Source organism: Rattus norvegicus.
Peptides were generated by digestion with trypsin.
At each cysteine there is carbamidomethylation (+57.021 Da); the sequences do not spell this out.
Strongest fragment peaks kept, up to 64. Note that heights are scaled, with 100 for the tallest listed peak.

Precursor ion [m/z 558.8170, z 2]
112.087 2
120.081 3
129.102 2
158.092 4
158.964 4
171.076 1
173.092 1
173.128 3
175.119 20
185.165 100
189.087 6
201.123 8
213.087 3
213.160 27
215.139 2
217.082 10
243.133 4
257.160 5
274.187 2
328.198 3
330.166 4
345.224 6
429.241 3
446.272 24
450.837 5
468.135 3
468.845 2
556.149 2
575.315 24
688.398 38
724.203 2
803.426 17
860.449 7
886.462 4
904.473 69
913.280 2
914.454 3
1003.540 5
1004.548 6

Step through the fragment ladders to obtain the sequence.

At charge 2+, a precursor m/z of 558.8170 gives a neutral mass of 1115.619 Da.

From the C-terminus, the y series, with water plus one proton (19.018) as its origin:
y1 175.119: +156.101 = R
y2 274.187: +99.068 = V
y3 345.224: +71.037 = A
y4 446.272: +101.048 = T
y5 575.315: +129.043 = a gap consistent with E
y6 688.398: +113.083 = L/I
y7 803.426: +115.028 = D
y8 904.473: +101.047 = T
y9 1003.540: +99.067 = V
Remainder from the last y ion to MH+: 113.09 = L/I

So far the sequence reads LVTDL{129.043}TAVR, with masses in place of the unread parts. L stands for leucine or isoleucine, which have the same mass.

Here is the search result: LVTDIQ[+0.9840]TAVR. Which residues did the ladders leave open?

- Q[+0.9840]: calculated 129.043, observed 129.043
Its calculated mass is 1115.619 Da, and the precursor gives 1115.619.

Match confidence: 0.99
Fragment annotation: 112.087 imm R-NH3; 158.092 y1-NH3; 173.092 internal-TA; 173.128 internal-VT-CO; 175.119 y1; 185.165 a2; 189.087 internal-TD-CO; 201.123 internal-VT; 213.160 b2; 215.139 internal-IQ[+0.9840]-CO; 217.082 internal-TD; 243.133 internal-IQ[+0.9840]; 257.160 y2-NH3; 274.187 y2; 328.198 y3-NH3; 330.166 internal-TDI; 345.224 y3; 446.272 y4; 575.315 y5; 688.398 y6; 803.426 y7; 886.462 y8-H2O; 904.473 y8; 1003.540 y9; 1004.548 y9 M+1